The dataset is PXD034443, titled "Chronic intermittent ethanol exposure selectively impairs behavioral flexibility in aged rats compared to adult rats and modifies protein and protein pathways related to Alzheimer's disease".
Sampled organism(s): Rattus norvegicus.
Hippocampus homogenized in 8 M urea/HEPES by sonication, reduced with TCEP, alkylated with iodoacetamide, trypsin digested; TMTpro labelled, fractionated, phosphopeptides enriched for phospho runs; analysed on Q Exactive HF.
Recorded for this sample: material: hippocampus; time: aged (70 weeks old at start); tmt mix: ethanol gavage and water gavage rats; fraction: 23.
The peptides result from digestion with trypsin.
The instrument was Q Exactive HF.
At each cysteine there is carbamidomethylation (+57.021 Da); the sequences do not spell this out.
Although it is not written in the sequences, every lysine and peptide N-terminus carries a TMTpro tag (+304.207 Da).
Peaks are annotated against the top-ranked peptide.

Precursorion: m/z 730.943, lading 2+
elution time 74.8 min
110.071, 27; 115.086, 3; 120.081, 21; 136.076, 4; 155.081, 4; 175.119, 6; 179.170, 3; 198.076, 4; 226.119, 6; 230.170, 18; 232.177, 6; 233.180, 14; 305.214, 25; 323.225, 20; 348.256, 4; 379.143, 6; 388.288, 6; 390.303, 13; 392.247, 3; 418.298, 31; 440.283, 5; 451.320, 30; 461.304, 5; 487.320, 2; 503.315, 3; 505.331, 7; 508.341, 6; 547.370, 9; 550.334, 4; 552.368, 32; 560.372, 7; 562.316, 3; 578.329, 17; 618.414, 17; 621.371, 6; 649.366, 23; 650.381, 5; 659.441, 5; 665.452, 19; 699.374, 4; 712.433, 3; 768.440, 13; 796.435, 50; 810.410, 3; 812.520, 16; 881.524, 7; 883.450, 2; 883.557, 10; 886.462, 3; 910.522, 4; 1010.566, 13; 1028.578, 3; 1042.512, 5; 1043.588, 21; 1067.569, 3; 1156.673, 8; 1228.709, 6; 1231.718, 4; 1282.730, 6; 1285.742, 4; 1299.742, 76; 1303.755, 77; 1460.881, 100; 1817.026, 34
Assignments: 120.081 [Imm-F], 305.214 [cleaved tag], 379.143 [int(CAF)], 390.303 [a1], 418.298 [b1], 451.320 [y1], 550.334 [a2], 552.368 [y2], 578.329 [b2], 621.371 [a3], 649.366 [b3], 665.452 [y3], 768.440 [a4], 796.435 [b4], 812.520 [y4], 883.557 [y5], 1010.566 [b6], 1043.588 [y6], 1460.881 [prec]
Suggested sequence: LCAFITK
Posterior probability: 85%
Other candidates: LCAFLTK 15%
The sequence fits with Ile and with Leu.
Modified residues: only the fixed ones
Backbone bonds with an ion: 6 of 6
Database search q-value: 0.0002